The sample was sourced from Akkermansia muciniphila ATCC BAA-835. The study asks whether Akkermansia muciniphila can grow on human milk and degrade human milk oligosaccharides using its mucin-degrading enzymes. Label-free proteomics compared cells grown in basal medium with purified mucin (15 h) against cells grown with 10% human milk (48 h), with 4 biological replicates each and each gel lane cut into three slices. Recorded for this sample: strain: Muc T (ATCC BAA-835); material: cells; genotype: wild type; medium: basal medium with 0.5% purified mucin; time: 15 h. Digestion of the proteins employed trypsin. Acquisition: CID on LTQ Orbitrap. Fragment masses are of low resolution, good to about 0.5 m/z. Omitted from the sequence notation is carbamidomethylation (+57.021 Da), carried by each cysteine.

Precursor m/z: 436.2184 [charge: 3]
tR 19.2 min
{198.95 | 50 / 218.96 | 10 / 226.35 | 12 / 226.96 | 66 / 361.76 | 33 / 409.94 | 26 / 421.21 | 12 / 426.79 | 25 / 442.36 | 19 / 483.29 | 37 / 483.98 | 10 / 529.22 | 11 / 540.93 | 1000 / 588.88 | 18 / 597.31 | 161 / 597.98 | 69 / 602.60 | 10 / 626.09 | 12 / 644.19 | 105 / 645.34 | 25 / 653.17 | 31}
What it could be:
1. LLDNEERFDR - 0.99
Modified residues: none; Formula: C55H87N17O20; Calculated mass: 1305.6313 Da; Share of listed intensity explained: 71%; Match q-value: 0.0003; Protein: RNA polymerase sigma factor SigA (sigA, B2UM02); Location: 297-306; Organism: Akkermansia muciniphila; Neutral mass: 1305.633 Da; Residues whose order the peaks leave open: N4-E5, E6-R10
Annotated peaks: {"y8++": 540.93, "y9++": 597.31, "y7++": 483.29, "y5++": 361.76}